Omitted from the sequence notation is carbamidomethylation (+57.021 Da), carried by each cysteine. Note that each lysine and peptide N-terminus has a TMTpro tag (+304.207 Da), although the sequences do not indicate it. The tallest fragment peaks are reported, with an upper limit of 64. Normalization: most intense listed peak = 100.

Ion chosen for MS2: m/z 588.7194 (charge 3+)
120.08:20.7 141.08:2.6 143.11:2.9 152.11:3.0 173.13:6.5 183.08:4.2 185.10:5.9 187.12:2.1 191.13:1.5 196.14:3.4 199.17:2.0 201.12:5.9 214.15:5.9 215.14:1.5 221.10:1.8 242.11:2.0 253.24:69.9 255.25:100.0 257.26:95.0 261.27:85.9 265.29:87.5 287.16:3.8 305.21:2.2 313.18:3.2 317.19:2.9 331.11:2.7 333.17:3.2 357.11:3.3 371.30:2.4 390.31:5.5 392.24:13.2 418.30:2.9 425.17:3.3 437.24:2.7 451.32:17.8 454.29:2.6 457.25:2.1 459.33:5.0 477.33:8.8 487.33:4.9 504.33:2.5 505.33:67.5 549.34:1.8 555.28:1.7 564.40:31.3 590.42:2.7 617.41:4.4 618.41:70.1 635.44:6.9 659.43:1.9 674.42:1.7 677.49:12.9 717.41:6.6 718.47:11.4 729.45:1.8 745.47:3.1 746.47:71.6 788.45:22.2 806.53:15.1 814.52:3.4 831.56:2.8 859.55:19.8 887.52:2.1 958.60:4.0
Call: SLLQLVEILK
Chance of being right: 99%
Calculated monoisotopic mass: 1763.1418 Da | Backbone bonds with an ion: 9 of 9 | Organism: Cricetulus griseus | Measured neutral mass: 1763.136 Da
Assignments: 746.47: b4, 618.41: b3, 505.33: b2, 564.40: y2, 859.55: b5, 451.32: y1, 806.53: y4, 392.24: b1, 677.49: y3, 718.47: a4, 477.33: a2, 831.56: a5, 590.42: a3, 729.45: b4-NH3

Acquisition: Sample organism: Cricetulus griseus. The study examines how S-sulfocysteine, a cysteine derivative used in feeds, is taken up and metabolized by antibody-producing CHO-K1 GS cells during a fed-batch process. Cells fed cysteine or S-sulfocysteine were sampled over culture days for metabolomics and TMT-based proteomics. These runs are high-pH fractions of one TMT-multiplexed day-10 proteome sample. Sample conditions: run type: fraction series; strain: CHO-K1 GS; material: cells; extract: tryptic peptides, high pH reversed-phase fraction; fraction: fraction 4. The digesting enzyme was trypsin. Measured on timsTOF Pro.